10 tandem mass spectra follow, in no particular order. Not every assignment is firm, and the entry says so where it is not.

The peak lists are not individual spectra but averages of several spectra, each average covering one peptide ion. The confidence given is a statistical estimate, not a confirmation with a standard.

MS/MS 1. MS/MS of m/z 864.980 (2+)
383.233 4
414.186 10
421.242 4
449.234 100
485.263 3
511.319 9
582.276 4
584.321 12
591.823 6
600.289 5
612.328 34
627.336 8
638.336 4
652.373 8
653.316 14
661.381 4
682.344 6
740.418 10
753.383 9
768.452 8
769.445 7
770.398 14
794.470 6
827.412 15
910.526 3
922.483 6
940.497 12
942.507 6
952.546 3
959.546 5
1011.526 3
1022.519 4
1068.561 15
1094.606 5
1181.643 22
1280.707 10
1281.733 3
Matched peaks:
449.234 → y4
612.328 → b7
661.381 → y6
770.398 → b9
827.412 → b10
922.483 → b11-H2O
940.497 → b11
942.507 → y9-NH3
959.546 → y9
1068.561 → b12
1181.643 → b13
1280.707 → b14
Leading candidate: AVAEAAVSAGLQLVPVSF [90%]

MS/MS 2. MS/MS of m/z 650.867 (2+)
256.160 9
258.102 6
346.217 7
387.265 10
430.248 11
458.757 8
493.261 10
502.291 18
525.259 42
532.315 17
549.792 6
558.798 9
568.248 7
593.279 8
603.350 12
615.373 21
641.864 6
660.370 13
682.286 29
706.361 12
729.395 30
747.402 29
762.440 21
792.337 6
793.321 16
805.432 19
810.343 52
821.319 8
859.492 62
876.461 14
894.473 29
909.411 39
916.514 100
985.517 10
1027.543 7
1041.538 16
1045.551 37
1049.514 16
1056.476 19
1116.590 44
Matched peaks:
256.160 → b3
258.102 → AEG internal
387.265 → y3
430.248 → y7++
458.757 → y8++
502.291 → y4
549.792 → y10-H2O++
558.798 → y10++
615.373 → y5
762.440 → y6
859.492 → y7
916.514 → y8
1027.543 → y9-H2O
1045.551 → y9
1116.590 → y10
Leading candidate: ALAEGPFLDVLR [99%]

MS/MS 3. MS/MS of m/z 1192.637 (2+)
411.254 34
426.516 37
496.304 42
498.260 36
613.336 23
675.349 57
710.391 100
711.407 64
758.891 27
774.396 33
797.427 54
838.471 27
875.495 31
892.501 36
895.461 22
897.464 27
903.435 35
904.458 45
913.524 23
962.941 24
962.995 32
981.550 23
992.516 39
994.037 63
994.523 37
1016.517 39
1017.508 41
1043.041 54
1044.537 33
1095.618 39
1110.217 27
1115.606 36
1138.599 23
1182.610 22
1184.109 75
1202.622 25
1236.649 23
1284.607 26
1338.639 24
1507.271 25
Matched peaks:
411.254 → TPLV internal
498.260 → b5
675.349 → y6
710.391 → b7
774.396 → y7
797.427 → b8
892.501 → b9-H2O
903.435 → y8
981.550 → b10
992.516 → y19++
1016.517 → y9
1017.508 → y9 13C
1043.041 → y20++
1095.618 → b11
1115.606 → y10
1182.610 → b12
1184.109 → prec-NH3++
1202.622 → y11
Leading candidate: DALTPLVSLANSSVIEVAEQATR [99%]

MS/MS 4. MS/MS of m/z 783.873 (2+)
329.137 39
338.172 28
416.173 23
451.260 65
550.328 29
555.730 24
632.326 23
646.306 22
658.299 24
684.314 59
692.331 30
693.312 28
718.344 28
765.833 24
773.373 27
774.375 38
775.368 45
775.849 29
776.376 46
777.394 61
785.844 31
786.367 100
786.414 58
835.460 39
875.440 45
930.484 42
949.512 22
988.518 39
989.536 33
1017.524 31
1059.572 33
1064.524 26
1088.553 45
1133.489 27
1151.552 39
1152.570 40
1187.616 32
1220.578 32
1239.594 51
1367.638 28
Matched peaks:
329.137 → b3
338.172 → y2
416.173 → b4
451.260 → y3
550.328 → y4
684.314 → y12++
775.368 → prec-NH3++
835.460 → y7
949.512 → y8
1064.524 → y9
1151.552 → y10
1152.570 → y10 13C
1220.578 → y11-H2O
1367.638 → y12
Leading candidate: AQESSN[+0.9840]NDGLVLYR [80%] or AQESSNN[+0.9840]DGLVLYR [20%]
The site of the modification is ambiguous.

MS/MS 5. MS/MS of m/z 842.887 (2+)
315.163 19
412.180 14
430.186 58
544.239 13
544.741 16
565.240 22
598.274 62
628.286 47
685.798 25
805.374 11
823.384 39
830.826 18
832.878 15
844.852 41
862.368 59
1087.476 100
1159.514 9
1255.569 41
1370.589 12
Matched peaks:
315.163 → b4
412.180 → b5-H2O
430.186 → b5
544.239 → y11++
544.741 → y11++ 13C
565.240 → y5
598.274 → b7
628.286 → y13++
685.798 → y14++
805.374 → b10-H2O
823.384 → b10
862.368 → y8
1087.476 → y11
1255.569 → y13
1370.589 → y14
Leading candidate: ATAADPAPGAPAEN[+0.9840]STDK [90%]

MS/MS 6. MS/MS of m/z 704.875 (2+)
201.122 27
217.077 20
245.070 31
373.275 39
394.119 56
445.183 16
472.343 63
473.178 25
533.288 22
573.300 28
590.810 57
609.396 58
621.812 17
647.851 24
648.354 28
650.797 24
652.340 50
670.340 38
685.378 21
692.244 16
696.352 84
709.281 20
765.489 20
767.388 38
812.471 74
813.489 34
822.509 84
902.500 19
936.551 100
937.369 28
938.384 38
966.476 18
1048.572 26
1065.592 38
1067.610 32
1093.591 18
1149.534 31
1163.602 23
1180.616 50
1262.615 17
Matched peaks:
201.122 → a2
217.077 → DE-CO internal
245.070 → DE internal
373.275 → y3
445.183 → a4
472.343 → y4
473.178 → b4
533.288 → y10++
590.810 → y11++
609.396 → y5
696.352 → prec-NH3++
765.489 → y7
822.509 → y8
936.551 → y9
937.369 → b9
1048.572 → y10-NH3
1065.592 → y10
1149.534 → b11
1163.602 → y11-NH3
1180.616 → y11
1262.615 → b12
Leading candidate: DLDENGGVHVLLK [99%]

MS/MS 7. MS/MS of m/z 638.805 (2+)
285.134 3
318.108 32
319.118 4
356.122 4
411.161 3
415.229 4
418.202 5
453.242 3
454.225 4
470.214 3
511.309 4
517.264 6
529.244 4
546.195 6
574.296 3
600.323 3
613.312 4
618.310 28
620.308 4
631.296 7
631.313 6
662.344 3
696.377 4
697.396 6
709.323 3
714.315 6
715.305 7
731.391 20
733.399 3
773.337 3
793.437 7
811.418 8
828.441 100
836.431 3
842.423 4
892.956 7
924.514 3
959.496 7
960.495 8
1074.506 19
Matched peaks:
318.108 → b3
418.202 → y3
517.264 → y4
529.244 → y9-NH3++
546.195 → b5
618.310 → y5
731.391 → y6
811.418 → y7-NH3
828.441 → y7
1074.506 → y9
Leading candidate: AMDMPLTVQDR [99%]

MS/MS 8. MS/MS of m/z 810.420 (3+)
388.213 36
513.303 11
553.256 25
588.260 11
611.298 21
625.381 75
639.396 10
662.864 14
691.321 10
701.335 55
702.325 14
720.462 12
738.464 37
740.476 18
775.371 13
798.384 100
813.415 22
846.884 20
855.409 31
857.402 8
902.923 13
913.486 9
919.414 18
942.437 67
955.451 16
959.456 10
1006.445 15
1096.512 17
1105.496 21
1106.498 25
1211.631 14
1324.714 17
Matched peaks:
388.213 → y4
553.256 → y11++
625.381 → b6
701.335 → y7
738.464 → b7
798.384 → y8
855.409 → y9
902.923 → y18++
942.437 → y10
959.456 → y19++
1105.496 → y11
1106.498 → y11 13C
1211.631 → b12
1324.714 → b13
Leading candidate: ADLLVLLSDVDGLYSGPPSEPGSK [90%]

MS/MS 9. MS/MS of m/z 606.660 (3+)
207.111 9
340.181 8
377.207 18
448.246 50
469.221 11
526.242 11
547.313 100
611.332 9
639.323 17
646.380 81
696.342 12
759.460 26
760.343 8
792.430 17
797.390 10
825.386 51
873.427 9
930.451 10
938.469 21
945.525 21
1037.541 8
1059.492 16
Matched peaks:
207.111 → a2
340.181 → PLE internal
377.207 → y3
448.246 → y4
469.221 → PLEE internal
526.242 → PLEEG internal
547.313 → y5
639.323 → PLEEGL internal
646.380 → y6
759.460 → y7
760.343 → b7
792.430 → y15++
873.427 → b8
930.451 → b9
945.525 → y9
1059.492 → b10
Leading candidate: AYPLEEGLGEIVVATTR [99%]

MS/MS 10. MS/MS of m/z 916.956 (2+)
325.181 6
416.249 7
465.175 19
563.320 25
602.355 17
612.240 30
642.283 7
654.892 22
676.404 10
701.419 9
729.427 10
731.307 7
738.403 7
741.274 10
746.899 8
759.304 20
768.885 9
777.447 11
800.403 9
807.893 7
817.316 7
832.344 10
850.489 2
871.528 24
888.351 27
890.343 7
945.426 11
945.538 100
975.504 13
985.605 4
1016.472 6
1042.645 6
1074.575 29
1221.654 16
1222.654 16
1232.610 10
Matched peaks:
416.249 → y3
465.175 → b4
563.320 → y4
612.240 → b5
676.404 → y5
731.307 → a6
759.304 → b6
777.447 → y6
807.893 → y13++
888.351 → b7
945.538 → y8
1074.575 → y9
1221.654 → y10
1222.654 → y10 13C
Leading candidate: AFMDFFEPATLFIQR [99%]

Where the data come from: Sample: Zea mays. Ion dissociation was performed by CID.